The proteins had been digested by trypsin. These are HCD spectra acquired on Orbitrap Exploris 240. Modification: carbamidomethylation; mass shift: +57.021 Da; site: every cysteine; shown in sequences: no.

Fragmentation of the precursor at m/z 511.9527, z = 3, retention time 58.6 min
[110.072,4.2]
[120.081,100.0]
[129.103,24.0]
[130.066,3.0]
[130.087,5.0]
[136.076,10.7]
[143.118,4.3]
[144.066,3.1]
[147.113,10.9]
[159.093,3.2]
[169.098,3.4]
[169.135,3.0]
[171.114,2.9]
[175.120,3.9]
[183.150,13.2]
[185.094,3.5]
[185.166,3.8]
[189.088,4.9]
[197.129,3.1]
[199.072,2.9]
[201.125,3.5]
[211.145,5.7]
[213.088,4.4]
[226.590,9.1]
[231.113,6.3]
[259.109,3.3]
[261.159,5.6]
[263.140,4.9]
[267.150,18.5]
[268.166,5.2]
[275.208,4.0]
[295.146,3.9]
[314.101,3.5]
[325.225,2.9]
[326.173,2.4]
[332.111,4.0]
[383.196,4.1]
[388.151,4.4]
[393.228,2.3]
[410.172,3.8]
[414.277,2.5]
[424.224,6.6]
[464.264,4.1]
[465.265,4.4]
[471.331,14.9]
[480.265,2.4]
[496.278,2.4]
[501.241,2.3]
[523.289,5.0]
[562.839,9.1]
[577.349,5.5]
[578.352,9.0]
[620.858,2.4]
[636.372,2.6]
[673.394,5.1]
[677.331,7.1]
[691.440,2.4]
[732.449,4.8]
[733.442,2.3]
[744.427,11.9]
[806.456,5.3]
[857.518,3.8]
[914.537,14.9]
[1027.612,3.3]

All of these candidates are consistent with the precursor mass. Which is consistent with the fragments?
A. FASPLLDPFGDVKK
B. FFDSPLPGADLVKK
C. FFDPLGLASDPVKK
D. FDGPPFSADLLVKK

Option: C; peptide: FFDPLGLASDPVKK. For the b and y ions, the match counts are 2 for A, 5 for B, 12 for C and 3 for D.

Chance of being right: 99%
Peaks accounted for: {"147.11": "y1", "275.21": "y2", "471.33": "y4", "673.39": "y6", "744.43": "y7", "857.52": "y8", "914.54": "y9", "1027.61": "y10", "562.84": "y11^2", "295.15": "b2", "410.17": "b3", "677.33": "b6", "129.10": "y1-18", "130.09": "y1-17", "267.15": "a2", "143.12": "LG-28 internal", "169.14": "PV-28 internal", "171.11": "LG internal", "183.15": "PL-28 internal", "185.09": "DP-28 internal", "197.13": "PV internal", "211.15": "PL internal", "213.09": "DP internal", "268.17": "PLG internal", "325.23": "PVK internal", "326.17": "DPL internal", "383.20": "DPLG internal", "120.08": "Imm-F"}
Probably co-isolated: DTDILAAFR, 2+, precursor 511.27. Ions: y1 175.12, b3 332.11, y3 393.23, y4 464.26, y5 577.35